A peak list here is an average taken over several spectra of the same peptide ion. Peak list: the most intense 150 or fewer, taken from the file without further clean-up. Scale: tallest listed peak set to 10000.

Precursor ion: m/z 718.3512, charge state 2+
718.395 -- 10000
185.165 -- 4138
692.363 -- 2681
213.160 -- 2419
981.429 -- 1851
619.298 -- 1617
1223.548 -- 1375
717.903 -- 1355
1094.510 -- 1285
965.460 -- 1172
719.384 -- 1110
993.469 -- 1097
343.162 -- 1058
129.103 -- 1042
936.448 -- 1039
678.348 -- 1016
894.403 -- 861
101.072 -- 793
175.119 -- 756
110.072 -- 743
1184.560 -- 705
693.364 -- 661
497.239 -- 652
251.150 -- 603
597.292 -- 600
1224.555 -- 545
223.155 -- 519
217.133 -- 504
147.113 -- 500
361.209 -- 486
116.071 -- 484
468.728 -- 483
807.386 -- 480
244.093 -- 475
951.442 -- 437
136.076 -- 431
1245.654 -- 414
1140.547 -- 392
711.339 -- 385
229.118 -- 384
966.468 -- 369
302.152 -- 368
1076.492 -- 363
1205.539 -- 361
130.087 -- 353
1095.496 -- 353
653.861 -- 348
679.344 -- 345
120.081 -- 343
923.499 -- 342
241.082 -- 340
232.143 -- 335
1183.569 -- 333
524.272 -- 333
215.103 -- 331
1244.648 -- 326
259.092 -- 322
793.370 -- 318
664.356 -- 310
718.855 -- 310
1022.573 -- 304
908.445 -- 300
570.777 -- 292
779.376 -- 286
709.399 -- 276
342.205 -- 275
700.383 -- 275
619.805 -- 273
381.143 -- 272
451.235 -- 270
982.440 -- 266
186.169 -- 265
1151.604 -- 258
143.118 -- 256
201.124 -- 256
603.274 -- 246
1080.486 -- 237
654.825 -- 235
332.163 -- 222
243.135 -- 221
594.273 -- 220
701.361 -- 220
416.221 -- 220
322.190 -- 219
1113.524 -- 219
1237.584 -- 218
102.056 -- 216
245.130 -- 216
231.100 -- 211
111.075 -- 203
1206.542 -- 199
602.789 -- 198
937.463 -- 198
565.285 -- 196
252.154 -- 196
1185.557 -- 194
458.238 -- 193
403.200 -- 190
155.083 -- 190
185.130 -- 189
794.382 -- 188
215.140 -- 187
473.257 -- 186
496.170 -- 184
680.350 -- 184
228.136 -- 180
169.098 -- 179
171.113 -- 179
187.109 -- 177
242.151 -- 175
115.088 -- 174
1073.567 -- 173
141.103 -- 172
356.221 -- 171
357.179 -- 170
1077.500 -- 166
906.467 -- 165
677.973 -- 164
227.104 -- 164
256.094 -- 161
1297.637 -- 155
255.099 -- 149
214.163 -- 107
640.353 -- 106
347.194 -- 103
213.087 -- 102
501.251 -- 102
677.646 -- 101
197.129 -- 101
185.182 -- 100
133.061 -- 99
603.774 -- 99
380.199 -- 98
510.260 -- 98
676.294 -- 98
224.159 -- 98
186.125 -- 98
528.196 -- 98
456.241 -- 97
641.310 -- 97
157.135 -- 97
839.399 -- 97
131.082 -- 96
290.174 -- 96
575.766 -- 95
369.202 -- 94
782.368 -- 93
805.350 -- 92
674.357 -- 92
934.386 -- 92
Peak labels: 102.056 E immonium, 129.103 y(1)-H2O, 130.087 y(1)-NH3, 136.076 Y immonium, 147.113 y(1), 185.165 a(2), 186.169 a(2) M+1, 213.160 b(2), 214.163 b(2) M+1, 290.174 y(2), 332.163 internal-PAY, 342.205 b(3), 361.209 y(3), 403.200 internal-PAYA, 510.260 b(5)-H2O, 524.272 y(4), 603.274 y(11)-H2O²⁺, 603.774 y(11)-H2O²⁺ M+1, 674.357 y(6)-H2O, 692.363 y(6), 693.364 y(6) M+1, 807.386 y(7), 908.445 y(8), 965.460 y(9), 966.468 y(9) M+1, 1076.492 y(10)-H2O, 1077.500 y(10)-H2O M+1, 1094.510 y(10), 1095.496 y(10) M+1, 1205.539 y(11)-H2O, 1206.542 y(11)-H2O M+1, 1223.548 y(11), 1224.555 y(11) M+1
Likeliest peptide: LVEEGTDPAYAE[Methyl]K 99%
Formula: C63H98N14O24
Share of listed intensity explained: 31%
Protein: Ketol-acid reductoisomerase (NADP(+)) (ilvC, P05793)
Location: 240-252
Taxon: Escherichia coli

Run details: The analysed material came from Escherichia coli. These are HCD spectra.